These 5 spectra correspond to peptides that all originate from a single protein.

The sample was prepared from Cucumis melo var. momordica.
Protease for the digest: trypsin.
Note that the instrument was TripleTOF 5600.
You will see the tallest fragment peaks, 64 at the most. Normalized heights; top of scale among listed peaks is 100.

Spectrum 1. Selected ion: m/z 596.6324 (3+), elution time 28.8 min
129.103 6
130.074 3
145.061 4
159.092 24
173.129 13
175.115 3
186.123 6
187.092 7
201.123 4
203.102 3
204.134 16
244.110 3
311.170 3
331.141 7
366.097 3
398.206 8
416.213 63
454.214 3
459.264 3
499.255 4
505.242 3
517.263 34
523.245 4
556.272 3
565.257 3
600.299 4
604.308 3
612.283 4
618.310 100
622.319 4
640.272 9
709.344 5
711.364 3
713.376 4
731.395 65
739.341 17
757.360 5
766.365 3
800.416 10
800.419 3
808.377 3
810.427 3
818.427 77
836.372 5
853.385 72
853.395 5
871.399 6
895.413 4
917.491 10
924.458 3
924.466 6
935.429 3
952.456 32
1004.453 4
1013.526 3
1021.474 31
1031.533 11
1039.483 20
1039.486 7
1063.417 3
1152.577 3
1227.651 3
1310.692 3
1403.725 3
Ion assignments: y1-H2O+ = 129.103, b2+ = 145.061, W immonium = 159.092, int SL-CO = 173.129, y2-H2O+ = 186.123, int SL = 201.123, int TT = 203.102, y2+ = 204.134, int GW = 244.110, int PVN = 311.170, b3+ = 331.141, y4-H2O+ = 398.206, y4+ = 416.213, y5-H2O+ = 499.255, y5+ = 517.263, y6-H2O+ = 600.299, y6+ = 618.310, b6-H2O+ = 640.272, y7-H2O+ = 713.376, y7+ = 731.395, b7-H2O+ = 739.341, b7+ = 757.360, y8-H2O+ = 800.416, y8+ = 818.427, b8-H2O+ = 853.385, b8+ = 871.399, y9+ = 917.491, b9-H2O+ = 952.456, y10-H2O+ = 1013.526, y10+ = 1031.533, b10-H2O+ = 1039.483, b11-H2O+ = 1152.577, y12+ = 1227.651, y13-H2O+ = 1310.692
What it could be:
1. SGWETPVNVSLTTPDGK | firm

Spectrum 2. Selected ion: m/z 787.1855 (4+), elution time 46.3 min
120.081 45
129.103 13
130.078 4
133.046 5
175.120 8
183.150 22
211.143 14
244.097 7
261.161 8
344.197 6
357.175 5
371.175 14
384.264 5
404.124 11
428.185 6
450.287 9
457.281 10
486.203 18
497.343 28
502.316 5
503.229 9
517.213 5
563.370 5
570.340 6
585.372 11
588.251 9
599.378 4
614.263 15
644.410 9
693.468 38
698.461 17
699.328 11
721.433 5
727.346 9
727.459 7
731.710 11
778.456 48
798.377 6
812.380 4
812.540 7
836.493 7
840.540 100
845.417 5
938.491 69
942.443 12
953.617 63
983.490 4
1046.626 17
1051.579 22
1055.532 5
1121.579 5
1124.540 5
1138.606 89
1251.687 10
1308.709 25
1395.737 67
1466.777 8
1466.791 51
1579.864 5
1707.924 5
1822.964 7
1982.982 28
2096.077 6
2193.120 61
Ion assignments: F immonium = 120.081, y1+ = 175.120, int LP-CO = 183.150, int LP = 211.143, int FL = 261.161, int PVF = 344.197, int DQL = 357.175, int PLC[+57.0215] = 371.175, b4+ = 384.264, int C[+57.0215]DQ = 404.124, y3+ = 450.287, int LPVF = 457.281, int PLC[+57.0215]D = 486.203, b5+ = 497.343, y4+ = 563.370, int PLC[+57.0215]DQ = 614.263, b7+ = 693.468, y6+ = 721.433, int PLC[+57.0215]DQL = 727.346, y20+++ = 731.710, y7+ = 778.456, a8+ = 812.540, b8+ = 840.540, y8+ = 938.491, b9+ = 953.617, y18-NH3++ = 983.490, y9+ = 1051.579, y10-NH3+ = 1121.579, y10+ = 1138.606, y11+ = 1251.687, y12+ = 1308.709, y13+ = 1395.737, y14+ = 1466.777, y15+ = 1579.864, y16+ = 1707.924, y17+ = 1822.964, y18+ = 1982.982, y19+ = 2096.077, y20+ = 2193.120
What it could be:
1. AALKLPVFLPLC[+57.0215]DQLASGISLC[+57.0215]GGTIKFR | firm

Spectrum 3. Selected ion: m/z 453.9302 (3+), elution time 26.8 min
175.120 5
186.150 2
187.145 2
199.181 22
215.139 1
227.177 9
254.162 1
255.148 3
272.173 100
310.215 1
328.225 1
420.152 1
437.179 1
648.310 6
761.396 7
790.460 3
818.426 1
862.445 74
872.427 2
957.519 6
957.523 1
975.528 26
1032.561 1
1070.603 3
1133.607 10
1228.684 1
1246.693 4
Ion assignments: y1+ = 175.120, int LT-CO = 187.145, a2+ = 199.181, int LT = 215.139, b2+ = 227.177, y2-H2O+ = 254.162, y2-NH3+ = 255.148, y2+ = 272.173, b3-H2O+ = 310.215, b3+ = 328.225, y8+ = 1032.561, b9-H2O+ = 1070.603, y9+ = 1133.607, y10-H2O+ = 1228.684, y10+ = 1246.693
What it could be:
1. ILTIYRVNDPR | firm

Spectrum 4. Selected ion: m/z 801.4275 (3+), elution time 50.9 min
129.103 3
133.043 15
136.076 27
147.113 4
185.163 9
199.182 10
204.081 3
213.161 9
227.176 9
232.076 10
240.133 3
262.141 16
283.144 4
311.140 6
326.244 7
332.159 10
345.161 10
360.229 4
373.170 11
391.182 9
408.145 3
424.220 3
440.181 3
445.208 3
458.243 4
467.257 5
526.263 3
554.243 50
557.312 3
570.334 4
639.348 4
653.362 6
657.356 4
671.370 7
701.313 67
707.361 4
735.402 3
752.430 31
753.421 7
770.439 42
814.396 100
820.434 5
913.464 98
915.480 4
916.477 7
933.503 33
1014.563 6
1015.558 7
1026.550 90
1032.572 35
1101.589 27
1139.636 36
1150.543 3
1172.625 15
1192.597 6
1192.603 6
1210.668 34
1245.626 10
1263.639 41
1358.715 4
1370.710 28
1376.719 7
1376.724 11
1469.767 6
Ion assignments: y1-H2O+ = 129.103, C(cam) immonium = 133.043, Y immonium = 136.076, y1+ = 147.113, int LV-CO = 185.163, a2+ = 199.182, int C[+57.0215]A-CO = 204.081, int LV = 213.161, b2+ = 227.176, int C[+57.0215]A = 232.076, y2+ = 262.141, int FY-CO = 283.144, int FY = 311.140, int LLV = 326.244, int C[+57.0215]AL = 345.161, int VIF = 360.229, y3-H2O+ = 373.170, y3+ = 391.182, int IFY = 424.220, int FYE = 440.181, int C[+57.0215]ALL = 458.243, y4+ = 554.243, b6-H2O+ = 653.362, b6+ = 671.370, y5+ = 701.313, b7-H2O+ = 752.430, b7-NH3+ = 753.421, b7+ = 770.439, y6+ = 814.396, y7+ = 913.464, b8-NH3+ = 916.477, b8+ = 933.503, b9-H2O+ = 1014.563, b9-H2O+ isotope = 1015.558, y8+ = 1026.550, b9+ = 1032.572, y9+ = 1139.636, b10+ = 1192.603, y10+ = 1210.668, b11-H2O+ = 1245.626, b11+ = 1263.639, b12-H2O+ = 1358.715, y11+ = 1370.710, b12+ = 1376.724, y12+ = 1469.767
What it could be:
1. LLTQNTVYVC[+57.0215]ALLVIFYEDK | firm

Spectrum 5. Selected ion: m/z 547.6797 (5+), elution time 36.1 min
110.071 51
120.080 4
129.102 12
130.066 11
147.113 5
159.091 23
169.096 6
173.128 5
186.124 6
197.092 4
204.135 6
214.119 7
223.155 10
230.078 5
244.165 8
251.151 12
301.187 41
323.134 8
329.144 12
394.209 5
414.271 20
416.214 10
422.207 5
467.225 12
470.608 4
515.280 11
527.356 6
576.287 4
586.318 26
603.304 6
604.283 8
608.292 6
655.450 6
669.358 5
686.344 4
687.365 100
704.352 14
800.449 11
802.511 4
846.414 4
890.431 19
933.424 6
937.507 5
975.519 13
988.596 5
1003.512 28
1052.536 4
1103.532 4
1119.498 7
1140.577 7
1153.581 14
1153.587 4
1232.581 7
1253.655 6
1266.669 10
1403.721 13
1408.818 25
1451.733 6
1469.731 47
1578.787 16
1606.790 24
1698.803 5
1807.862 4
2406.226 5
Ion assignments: H immonium = 110.071, y1-H2O+ = 129.102, y1+ = 147.113, W immonium = 159.091, a2+ = 186.124, b2-NH3+ = 197.092, b2+ = 214.119, int IH-CO = 223.155, int ND = 230.078, y2+ = 244.165, int IH = 251.151, y3+ = 301.187, b3+ = 329.144, y4+ = 416.214, int HITD = 467.225, y5+ = 515.280, y6+ = 586.318, int PRYW = 603.304, y7-H2O+ = 669.358, y7+ = 687.365, int PRYWT = 704.352, y8+ = 800.449, b14-H2O++ = 890.431, y9+ = 937.507, y10+ = 1052.536, y11+ = 1153.587, y12+ = 1266.669, y13+ = 1403.721, y20+ = 2406.226
What it could be:
1. VNDPRYWTWIHITDHITAVDGPK | firm

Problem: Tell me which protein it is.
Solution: Dimeric phloem specific lectin PP2 (E5676_scaffold302G00020, A0A5D3CK31).

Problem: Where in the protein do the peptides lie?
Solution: AALKLPVFLPLCDQLASGISLCGGTIKFR (32-60), ILTIYRVNDPR (76-86), VNDPRYWTWIHITDHITAVDGPK (82-104), LLTQNTVYVCALLVIFYEDK (121-140), SGWETPVNVSLTTPDGK (141-157).

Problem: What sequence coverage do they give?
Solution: Sequence coverage: 95/233 residues, 41%.